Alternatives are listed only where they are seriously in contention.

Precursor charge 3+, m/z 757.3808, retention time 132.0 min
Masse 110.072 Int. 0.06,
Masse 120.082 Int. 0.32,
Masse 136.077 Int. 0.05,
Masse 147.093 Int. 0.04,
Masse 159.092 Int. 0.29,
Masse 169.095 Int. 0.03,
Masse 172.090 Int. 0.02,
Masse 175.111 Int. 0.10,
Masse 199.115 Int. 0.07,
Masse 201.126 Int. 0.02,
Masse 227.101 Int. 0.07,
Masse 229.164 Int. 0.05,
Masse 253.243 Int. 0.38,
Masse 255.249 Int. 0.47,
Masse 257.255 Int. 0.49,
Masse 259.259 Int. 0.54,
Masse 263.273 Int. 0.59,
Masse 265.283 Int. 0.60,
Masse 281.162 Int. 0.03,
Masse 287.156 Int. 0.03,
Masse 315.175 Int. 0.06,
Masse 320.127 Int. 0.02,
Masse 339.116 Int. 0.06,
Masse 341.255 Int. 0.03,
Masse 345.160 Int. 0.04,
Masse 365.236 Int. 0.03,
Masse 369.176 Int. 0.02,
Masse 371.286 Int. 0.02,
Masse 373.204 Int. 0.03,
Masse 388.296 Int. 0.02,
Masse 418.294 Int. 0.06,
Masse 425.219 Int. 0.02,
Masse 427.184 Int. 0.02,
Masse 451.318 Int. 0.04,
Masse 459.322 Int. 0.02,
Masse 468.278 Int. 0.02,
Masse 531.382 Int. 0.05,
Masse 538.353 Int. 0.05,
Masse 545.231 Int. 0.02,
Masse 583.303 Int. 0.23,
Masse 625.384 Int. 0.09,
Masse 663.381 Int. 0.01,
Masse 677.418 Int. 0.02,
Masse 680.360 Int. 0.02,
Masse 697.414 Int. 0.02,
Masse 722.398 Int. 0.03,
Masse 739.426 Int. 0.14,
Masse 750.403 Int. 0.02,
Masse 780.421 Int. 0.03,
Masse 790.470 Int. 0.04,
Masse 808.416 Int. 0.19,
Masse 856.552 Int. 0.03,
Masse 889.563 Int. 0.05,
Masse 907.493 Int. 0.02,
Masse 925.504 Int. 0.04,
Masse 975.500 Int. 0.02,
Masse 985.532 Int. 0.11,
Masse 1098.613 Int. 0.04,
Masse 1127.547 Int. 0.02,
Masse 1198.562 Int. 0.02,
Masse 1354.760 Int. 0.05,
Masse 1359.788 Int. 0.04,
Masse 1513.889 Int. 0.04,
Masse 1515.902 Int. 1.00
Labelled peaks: 451.32 y1 +K[+304.2071], 538.35 y2 +S, 625.38 y3 +S, 739.43 y4 +N, 925.50 y5 +W, 468.28 b1 +[+304.2071]-Y, 583.30 b2 +D, 680.36 b3 +P, 808.42 b4 +Q, 1127.55 b7 +FGD, 1198.56 b8 +A, 722.40 y4-NH3, 907.49 y5-H2O, 780.42 a4, 120.08 F immonium, 136.08 Y immonium, 159.09 W immonium
Match: [+304.2071]-YDPQFGDAFWNSSK[+304.2071] - high
Modifications: a TMTpro tag on the N-terminus and a TMTpro tag on K14 | Theoretical neutral mass: 2269.1301 Da | Precursor error: -4.2 ppm | Explained intensity: 22% | Bond coverage: 11 of 13 | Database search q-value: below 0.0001 | Protein: Glycerol-3-phosphate acyltransferase 4 (Gpat4, G3HHI4) | Protein's organism: Cricetulus griseus | Observed mass: 2269.121 Da | Order taken from the database: F5-D7

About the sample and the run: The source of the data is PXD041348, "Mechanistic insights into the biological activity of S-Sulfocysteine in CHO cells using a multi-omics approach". The sample originates from Cricetulus griseus. Proteins were subjected to digestion with trypsin. The instrument in this experiment was timsTOF Pro.